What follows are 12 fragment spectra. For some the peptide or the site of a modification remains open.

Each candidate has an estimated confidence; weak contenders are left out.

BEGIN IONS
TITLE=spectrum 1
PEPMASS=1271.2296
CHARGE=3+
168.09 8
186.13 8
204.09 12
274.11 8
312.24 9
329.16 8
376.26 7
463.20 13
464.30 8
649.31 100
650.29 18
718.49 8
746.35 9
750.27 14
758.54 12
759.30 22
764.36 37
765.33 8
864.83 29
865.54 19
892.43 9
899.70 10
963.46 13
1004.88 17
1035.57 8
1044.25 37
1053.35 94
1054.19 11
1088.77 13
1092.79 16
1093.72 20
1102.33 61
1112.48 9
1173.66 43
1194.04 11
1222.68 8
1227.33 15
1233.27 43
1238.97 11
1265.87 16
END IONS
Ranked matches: unassigned
Observed mass: 3810.667 Da

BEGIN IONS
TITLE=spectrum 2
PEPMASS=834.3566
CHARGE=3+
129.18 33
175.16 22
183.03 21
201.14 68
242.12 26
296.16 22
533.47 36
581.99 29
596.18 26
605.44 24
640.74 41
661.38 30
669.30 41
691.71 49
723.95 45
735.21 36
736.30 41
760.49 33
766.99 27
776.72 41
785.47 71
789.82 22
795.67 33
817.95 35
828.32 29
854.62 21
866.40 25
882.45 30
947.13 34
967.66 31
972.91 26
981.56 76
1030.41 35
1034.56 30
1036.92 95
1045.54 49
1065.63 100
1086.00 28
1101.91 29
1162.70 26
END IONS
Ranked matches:
* EALQS[+79.9663]EEDEEVKEEDTEQKR, probability 99%
Modified residues: phosphorylation on S5
Mass error: -0.4 ppm
Backbone bonds with an ion: 10 of 19
Protein: Extracellular matrix protein 2 (ECM2, O94769)
Observed mass: 2500.048 Da
Ion assignments: y1 = 175.16 | y5 = 661.38 | y8 = 1034.56 | y9 = 1162.70 | y9++ = 581.99 | y12++ = 760.49 | y13++ = 817.95 | y14++ = 882.45 | y15++ = 947.13 | y16++ = 1030.41 | b2 = 201.14 | y16-H3PO4++ = 981.56 | y17-H3PO4++ = 1045.54 | b2-H2O = 183.03 | b3-H2O = 296.16 | b13-H2O++ = 789.82 | b14-H2O++ = 854.62 | b19+++ or y6 = 776.72 | parent-H2O+++ = 828.32

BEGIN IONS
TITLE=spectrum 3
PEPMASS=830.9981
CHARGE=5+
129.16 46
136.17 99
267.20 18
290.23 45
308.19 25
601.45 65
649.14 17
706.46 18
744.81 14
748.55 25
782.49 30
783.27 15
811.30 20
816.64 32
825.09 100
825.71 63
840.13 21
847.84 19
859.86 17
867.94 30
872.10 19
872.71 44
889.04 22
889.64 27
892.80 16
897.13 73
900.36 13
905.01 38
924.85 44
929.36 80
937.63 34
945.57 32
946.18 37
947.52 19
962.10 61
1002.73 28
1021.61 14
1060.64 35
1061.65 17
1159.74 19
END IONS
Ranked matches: unassigned
Observed mass: 4149.954 Da

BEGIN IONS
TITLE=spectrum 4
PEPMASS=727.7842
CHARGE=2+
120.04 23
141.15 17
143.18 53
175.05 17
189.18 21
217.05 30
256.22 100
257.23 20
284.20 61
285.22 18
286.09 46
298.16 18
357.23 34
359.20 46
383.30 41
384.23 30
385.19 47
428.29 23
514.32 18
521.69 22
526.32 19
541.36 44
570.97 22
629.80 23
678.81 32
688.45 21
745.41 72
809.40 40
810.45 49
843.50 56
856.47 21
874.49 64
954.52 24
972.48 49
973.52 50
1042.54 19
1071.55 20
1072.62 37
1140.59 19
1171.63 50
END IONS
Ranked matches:
* SES[+79.9663]VEGFLS[+79.9663]PSR, probability 90%
* S[+79.9663]ESVEGFLS[+79.9663]PSR, probability 10%
The doubt is over which residue is modified.
Modified residues: phosphorylation on S3 and phosphorylation on S9
Mass error: +0.7 ppm
Backbone bonds with an ion: 7 of 11
Protein: Calmodulin-regulated spectrin-associated protein 2 (CAMSAP2, Q08AD1)
Observed mass: 1453.554 Da
Ion assignments, assuming the first: y1 = 175.05 | y3 = 359.20 | y4 = 526.32 | y7 = 843.50 | y8 = 972.48 | y9 = 1071.55 | b2 = 217.05 | y4-H3PO4 = 428.29 | y5-H3PO4 = 541.36 | y6-H3PO4 = 688.45 | y7-H3PO4 = 745.41 | y8-H3PO4 = 874.49 | y8-H2O = 954.52 | y9-H3PO4 = 973.52 | y10-H3PO4 = 1140.59 | y10-H3PO4++ = 570.97 | b3-H3PO4 = 286.09 | b4-H3PO4 = 385.19 | b5-H3PO4 = 514.32 | a2 = 189.18 | parent-H3PO4++ = 678.81 | imm F = 120.04

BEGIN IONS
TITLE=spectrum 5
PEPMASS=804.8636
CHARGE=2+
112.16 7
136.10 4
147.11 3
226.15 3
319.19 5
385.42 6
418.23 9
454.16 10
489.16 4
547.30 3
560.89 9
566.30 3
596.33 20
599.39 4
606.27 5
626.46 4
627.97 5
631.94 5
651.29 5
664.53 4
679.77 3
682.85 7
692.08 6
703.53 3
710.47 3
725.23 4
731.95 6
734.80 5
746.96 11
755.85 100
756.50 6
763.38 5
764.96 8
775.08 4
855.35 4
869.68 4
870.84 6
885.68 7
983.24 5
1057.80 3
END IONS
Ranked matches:
* RLDS[+79.9663]SAC[+57.0215]LHAVGDK, probability 90%
* RLDSS[+79.9663]AC[+57.0215]LHAVGDK, probability 10%
The doubt is over which residue is modified.
Modified residues: phosphorylation on S4 and carbamidomethylation on C7
Mass error: -0.0 ppm
Backbone bonds with an ion: 7 of 13
Protein: Glutamine--fructose-6-phosphate aminotransferase [isomerizing] 2 (GFPT2, O94808)
Observed mass: 1607.713 Da
Ion assignments, assuming the first: y1 = 147.11 | y3 = 319.19 | y4 = 418.23 | y5 = 489.16 | y6 = 626.46 | b3 = 385.42 | b6 = 710.47 | b8 = 983.24 | b9++ = 560.89 | b10++ = 596.33 | b4-H3PO4 = 454.16 | b8-H3PO4 = 885.68 | b10-H3PO4++ = 547.30 | b13-H3PO4++ = 682.85 | parent-H3PO4++ = 755.85

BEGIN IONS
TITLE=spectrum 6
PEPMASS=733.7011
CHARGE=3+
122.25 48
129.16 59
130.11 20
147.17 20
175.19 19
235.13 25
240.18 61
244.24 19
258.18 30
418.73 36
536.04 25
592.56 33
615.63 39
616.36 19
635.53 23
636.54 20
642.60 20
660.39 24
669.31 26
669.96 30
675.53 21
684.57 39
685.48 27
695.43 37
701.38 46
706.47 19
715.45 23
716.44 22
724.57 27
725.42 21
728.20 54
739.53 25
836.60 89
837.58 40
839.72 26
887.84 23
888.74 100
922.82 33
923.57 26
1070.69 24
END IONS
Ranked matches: no reliable match
Observed mass: 2198.081 Da

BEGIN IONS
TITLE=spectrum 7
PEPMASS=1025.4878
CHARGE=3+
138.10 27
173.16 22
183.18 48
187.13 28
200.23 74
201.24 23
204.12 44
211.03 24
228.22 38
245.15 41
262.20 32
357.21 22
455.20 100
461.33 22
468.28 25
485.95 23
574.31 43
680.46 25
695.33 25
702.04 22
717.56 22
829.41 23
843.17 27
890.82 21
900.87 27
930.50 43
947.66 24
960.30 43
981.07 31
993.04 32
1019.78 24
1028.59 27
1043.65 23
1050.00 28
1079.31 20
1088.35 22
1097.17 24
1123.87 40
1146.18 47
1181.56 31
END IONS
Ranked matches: none found
Observed mass: 3073.442 Da

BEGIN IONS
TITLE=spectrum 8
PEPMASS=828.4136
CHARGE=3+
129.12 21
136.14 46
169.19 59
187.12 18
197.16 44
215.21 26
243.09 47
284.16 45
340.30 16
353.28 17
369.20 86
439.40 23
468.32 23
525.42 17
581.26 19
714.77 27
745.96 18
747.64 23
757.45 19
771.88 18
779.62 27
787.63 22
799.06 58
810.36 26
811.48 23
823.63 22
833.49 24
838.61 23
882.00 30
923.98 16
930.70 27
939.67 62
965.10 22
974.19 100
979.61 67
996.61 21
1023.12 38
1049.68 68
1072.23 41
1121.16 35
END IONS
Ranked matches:
* LEPVSPPS[+79.9663]PPHTDPELELVPPR, probability 95%
Modified residues: phosphorylation on S8
Mass error: +1.8 ppm
Backbone bonds with an ion: 10 of 21
Protein: Nuclear receptor corepressor 2 (NCOR2, Q9Y618)
Observed mass: 2482.219 Da
Ion assignments: y3 = 369.20 | y4 = 468.32 | y5 = 581.26 | y7 = 823.63 | y9 = 1049.68 | y9++ = 525.42 | y14++ = 799.06 | y17++ = 979.61 | y18++ = 1023.12 | y20++ = 1121.16 | b2 = 243.09 | b3 = 340.30 | b4 = 439.40 | y15-H3PO4++ = 833.49 | y18-H3PO4++ = 974.19 | b14-H2O++ = 757.45 | b16-H3PO4++ = 838.61 | a2 = 215.21 | y16-H3PO4++ or y15++ = 882.00 | y17-H3PO4++ or y16++ = 930.70 | y20-H3PO4++ or y19++ = 1072.23

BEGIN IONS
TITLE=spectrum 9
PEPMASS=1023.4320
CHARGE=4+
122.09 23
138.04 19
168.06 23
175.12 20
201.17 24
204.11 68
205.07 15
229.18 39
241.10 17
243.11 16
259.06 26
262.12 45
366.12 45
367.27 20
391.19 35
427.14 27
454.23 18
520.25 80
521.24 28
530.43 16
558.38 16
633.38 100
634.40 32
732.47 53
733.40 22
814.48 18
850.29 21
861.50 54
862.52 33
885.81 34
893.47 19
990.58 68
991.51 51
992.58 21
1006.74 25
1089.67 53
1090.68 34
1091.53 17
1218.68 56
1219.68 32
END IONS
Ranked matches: no reliable match
Observed mass: 4089.699 Da

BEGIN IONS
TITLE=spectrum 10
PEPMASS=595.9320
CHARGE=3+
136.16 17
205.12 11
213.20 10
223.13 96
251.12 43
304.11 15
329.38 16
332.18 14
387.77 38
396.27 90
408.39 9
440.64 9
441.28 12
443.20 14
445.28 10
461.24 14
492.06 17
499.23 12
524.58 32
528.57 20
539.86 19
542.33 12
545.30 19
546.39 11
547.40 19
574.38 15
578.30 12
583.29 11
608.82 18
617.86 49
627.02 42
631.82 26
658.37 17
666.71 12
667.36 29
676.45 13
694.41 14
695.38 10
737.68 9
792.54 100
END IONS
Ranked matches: no peptide assigned
Observed mass: 1784.774 Da

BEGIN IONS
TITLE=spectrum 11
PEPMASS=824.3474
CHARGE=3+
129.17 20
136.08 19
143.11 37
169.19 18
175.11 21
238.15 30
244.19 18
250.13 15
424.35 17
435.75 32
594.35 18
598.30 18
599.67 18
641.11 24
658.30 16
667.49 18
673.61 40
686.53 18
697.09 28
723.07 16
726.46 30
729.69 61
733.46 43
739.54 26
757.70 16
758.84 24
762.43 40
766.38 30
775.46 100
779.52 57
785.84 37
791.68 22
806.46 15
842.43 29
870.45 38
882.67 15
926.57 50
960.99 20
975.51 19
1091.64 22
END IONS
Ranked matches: not identified
Observed mass: 2470.020 Da

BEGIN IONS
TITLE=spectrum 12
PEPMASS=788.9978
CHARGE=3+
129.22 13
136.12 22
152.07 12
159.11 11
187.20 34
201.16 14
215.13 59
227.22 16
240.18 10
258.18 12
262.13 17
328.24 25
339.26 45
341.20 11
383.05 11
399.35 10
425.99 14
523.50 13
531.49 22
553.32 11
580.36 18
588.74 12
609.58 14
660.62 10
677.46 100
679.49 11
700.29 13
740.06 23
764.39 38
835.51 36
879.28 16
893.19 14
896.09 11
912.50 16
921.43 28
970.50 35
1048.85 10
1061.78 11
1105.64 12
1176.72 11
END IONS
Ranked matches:
* TLLPWDS[+79.9663]DES[+79.9663]PEASPGPPGPR, probability 99%
Modified residues: phosphorylation on S7 and phosphorylation on S10
Mass error: +0.1 ppm
Backbone bonds with an ion: 9 of 20
Protein: Histone-lysine N-methyltransferase 2B (KMT2B, Q9UMN6)
Observed mass: 2363.972 Da
Ion assignments: y5 = 523.50 | y5++ = 262.13 | y6 = 580.36 | y7 = 677.46 | y7++ = 339.26 | y8 = 764.39 | y8++ = 383.05 | y9 = 835.51 | y11 = 1061.78 | y11++ = 531.49 | y13++ = 679.49 | b2 = 215.13 | b3 = 328.24 | b17-H3PO4++ = 921.43 | a2 = 187.20 | b15++ or b7 = 893.19 | imm W = 159.11

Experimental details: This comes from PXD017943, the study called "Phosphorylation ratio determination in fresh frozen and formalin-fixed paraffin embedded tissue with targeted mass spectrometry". The sample is from Homo sapiens. The instrument used was Orbitrap Fusion Lumos. The fragment scans are low resolution (about ±0.5 m/z).